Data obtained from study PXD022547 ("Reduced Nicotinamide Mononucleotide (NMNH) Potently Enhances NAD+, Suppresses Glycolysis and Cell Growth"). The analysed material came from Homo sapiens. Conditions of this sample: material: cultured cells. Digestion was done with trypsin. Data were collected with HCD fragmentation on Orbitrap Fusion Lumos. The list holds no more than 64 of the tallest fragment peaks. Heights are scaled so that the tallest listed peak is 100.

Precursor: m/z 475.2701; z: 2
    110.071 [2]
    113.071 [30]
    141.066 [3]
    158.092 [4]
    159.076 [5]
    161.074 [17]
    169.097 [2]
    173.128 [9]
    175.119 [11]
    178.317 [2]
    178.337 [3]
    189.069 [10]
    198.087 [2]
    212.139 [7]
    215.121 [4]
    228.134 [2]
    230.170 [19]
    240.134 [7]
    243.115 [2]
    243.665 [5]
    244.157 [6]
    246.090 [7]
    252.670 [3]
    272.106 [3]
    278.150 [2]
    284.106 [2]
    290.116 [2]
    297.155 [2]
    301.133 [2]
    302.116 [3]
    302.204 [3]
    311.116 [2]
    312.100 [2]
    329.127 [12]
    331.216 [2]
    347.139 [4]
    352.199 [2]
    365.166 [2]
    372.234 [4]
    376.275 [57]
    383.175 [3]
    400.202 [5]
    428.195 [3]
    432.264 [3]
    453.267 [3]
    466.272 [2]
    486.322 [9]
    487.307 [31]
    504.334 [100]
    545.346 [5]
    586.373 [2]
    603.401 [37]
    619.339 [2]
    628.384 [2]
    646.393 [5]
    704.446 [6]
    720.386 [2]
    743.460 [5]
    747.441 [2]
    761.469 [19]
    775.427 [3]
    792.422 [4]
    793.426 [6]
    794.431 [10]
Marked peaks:
- y1, 376.275
- y2, 504.334
- y3, 603.401
- y4, 704.446
- y5, 761.469
- b2, 189.069
- b3, 246.090
- b4, 347.139
- y2-18, 486.322
- y2-17, 487.307
- y3-17, 586.373
- y5-18, 743.460
- y5-18^2, 372.234
- b4-18, 329.127
- b5-18, 428.195
- a2, 161.074
- int(GT-18), 141.066
- int(GT), 159.076
- int(VQ), 228.134
- int(MGT-18), 272.106
- int(MGT), 290.116
- tag ion, 230.170
Best match: GMGTVQK[TMT6plex] (prob. 0.98)
Molecular formula: C37[13C]4H73N10[15N]O12S
Theoretical neutral mass: 948.5265 Da
Mass error: -0.9 ppm
Share of listed intensity explained: 67%
Bonds covered: 5 of 6
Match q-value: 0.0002
Protein: Large ribosomal subunit protein eL21 (RPL21, P46778)
Species: Homo sapiens
Precursor neutral mass: 948.526 Da
Stretches of unproven order: G1-M2